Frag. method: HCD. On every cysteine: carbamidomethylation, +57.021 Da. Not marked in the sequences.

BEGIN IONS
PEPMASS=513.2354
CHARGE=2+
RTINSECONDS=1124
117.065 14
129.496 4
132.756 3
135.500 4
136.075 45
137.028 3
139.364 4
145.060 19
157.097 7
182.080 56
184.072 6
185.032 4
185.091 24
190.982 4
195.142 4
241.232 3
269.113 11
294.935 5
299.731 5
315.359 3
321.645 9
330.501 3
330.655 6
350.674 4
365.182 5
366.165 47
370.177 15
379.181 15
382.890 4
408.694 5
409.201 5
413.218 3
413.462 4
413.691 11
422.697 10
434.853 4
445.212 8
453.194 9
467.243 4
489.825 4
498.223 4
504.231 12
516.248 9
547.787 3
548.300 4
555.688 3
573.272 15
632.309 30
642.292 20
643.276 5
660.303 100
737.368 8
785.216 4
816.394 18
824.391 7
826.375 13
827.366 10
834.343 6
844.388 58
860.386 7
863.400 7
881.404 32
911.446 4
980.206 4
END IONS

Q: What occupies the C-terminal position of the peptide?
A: Tyrosine (Y).

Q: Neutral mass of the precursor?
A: 1024.456 Da, the result of (m/z minus 1.00728) times 2.

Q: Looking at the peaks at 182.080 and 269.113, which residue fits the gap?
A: That is a gap of 87.033, so it matches serine (S) (residue mass 87.032).

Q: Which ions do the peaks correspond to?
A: 117.065 a2, 136.075 Imm-Y, 145.060 b2, 157.097 internal-SP-CO, 182.080 y1, 184.072 b3-H2O, 185.091 internal-SP, 269.113 y2, 330.655 b7^2, 366.165 y3, 370.177 b8-H2O^2, 379.181 b8^2, 413.691 b9-H2O^2, 422.697 b9^2, 445.212 b5, 453.194 y4, 504.231 p-H2O^2, 573.272 b6, 632.309 a7, 642.292 b7-H2O, 643.276 b7-NH3, 660.303 b7, 816.394 a9, 824.391 y7, 826.375 b9-H2O, 827.366 b9-NH3, 844.388 b9, 863.400 y8-H2O, 881.404 y8

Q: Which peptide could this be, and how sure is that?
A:
1) GSGSRQSPSY, 0.99

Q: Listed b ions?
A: b2, b5, b6, b7, b8 and b9.

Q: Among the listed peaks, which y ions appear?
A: y1, y2, y3, y4, y7 and y8.